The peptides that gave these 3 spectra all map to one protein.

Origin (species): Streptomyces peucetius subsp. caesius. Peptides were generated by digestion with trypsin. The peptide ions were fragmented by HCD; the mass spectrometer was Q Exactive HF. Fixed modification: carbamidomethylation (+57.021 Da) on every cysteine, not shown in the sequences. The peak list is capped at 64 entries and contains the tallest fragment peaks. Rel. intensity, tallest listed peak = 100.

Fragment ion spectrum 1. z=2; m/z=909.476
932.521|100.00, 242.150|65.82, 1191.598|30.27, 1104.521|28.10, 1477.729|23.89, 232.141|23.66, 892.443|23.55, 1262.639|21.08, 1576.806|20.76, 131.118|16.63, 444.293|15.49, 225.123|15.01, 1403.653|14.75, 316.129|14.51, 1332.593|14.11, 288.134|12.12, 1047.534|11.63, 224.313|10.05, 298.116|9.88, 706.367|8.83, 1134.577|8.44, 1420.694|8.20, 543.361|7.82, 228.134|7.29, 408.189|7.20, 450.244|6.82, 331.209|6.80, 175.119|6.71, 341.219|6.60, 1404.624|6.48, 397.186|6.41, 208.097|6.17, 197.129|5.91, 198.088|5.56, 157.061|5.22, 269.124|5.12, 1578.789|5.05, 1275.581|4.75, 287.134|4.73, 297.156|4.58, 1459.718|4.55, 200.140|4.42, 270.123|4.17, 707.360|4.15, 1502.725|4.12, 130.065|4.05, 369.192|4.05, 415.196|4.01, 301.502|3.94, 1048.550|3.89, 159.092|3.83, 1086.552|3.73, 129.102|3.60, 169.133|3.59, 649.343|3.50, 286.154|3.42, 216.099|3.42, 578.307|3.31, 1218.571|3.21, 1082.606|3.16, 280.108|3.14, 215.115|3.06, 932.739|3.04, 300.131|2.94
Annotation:
- 175.119: y1
- 198.088: int GGT-18
- 200.140: int QV-28
- 215.115: y2-17
- 216.099: int GGT
- 225.123: b2-17
- 228.134: int QV
- 232.141: y2
- 242.150: b2
- 287.134: int GGTA
- 331.209: y3
- 341.219: b3
- 444.293: y4
- 543.361: y5
- 932.521: y8
- 1134.577: y10
- 1191.598: y11
- 1262.639: y12
- 1275.581: b13
- 1459.718: y15-18
- 1477.729: y15
- 1576.806: y16
Call: IQVGGTAGSDPYEVLVGR (99%)

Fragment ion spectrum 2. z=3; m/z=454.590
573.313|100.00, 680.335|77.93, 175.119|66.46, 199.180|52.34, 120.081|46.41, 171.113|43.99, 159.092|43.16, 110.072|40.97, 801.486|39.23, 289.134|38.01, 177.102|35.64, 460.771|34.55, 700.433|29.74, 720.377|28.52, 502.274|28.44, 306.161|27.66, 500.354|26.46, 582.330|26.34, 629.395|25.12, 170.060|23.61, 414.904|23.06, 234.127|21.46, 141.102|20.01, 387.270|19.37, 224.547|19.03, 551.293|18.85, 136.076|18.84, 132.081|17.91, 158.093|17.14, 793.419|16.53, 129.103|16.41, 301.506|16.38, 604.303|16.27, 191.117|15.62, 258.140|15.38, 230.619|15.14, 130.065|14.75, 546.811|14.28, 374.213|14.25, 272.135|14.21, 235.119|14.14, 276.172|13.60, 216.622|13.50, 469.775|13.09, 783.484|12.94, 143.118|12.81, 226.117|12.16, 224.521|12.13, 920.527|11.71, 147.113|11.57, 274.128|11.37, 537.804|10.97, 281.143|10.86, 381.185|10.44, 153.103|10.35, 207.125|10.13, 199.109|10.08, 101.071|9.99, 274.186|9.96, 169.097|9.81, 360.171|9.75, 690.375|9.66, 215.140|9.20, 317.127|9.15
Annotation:
- 110.072: immonium H
- 158.093: y1-17
- 171.113: a2
- 175.119: y1
- 199.109: b2
- 226.117: int PAG
- 272.135: b6-18^2
- 274.186: y2
- 281.143: b6^2
- 387.270: y3
- 460.771: y8-18^2
- 469.775: y8^2
- 500.354: y4
- 537.804: y10-18^2
- 546.811: y10^2
- 582.330: y11^2
- 629.395: y5
- 700.433: y6
- 801.486: y7
- 920.527: y8-18
Call: TPAGPHTAELIVR (99%)

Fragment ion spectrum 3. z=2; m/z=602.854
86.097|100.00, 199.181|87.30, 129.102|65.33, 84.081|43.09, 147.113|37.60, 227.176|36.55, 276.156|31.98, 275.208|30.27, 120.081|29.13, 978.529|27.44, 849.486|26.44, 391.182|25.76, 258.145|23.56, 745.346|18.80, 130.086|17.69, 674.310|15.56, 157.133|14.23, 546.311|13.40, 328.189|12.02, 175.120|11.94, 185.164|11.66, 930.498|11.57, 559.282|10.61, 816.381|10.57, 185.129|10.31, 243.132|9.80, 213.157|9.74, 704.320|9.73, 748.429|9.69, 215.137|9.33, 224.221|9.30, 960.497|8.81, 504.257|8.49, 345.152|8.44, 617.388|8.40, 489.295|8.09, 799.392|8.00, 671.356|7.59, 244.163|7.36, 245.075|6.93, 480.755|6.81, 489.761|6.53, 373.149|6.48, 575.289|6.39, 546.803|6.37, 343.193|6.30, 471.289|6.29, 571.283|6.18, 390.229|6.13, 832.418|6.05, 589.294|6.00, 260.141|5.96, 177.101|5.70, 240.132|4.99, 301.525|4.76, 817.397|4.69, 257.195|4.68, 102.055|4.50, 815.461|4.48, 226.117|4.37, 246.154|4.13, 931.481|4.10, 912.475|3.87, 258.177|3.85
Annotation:
- 84.081: immonium K-17
- 86.097: immonium L/I
- 102.055: immonium E
- 129.102: y1-18
- 130.086: y1-17
- 147.113: y1
- 199.181: a2
- 215.137: int LE-28
- 227.176: b2
- 243.132: int LE
- 257.195: y2-18
- 258.177: y2-17
- 260.141: int MK
- 275.208: y2
- 390.229: y3
- 471.289: y4-18
- 480.755: y8-18^2
- 489.295: y4
- 489.761: y8^2
- 546.311: y9^2
- 617.388: y5
- 748.429: y6
- 815.461: b7
- 849.486: y7
- 912.475: b8-18
- 930.498: b8
- 978.529: y8
Call: LLETMKVDKK (99%)
Likely also present: EGGFAADGETPR (2+), giving y1 175.120, y5 559.282, y6 674.310, y7 745.346, y8 816.381

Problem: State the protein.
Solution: 3-dehydroquinate synthase (aroB, A0ABY6I278).

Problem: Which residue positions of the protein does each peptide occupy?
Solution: IQVGGTAGSDPYEVLVGR (9-26), TPAGPHTAELIVR (214-226), LLETMKVDKK (318-327).

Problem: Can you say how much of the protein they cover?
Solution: The protein has 364 residues and they cover 41 of them (11%).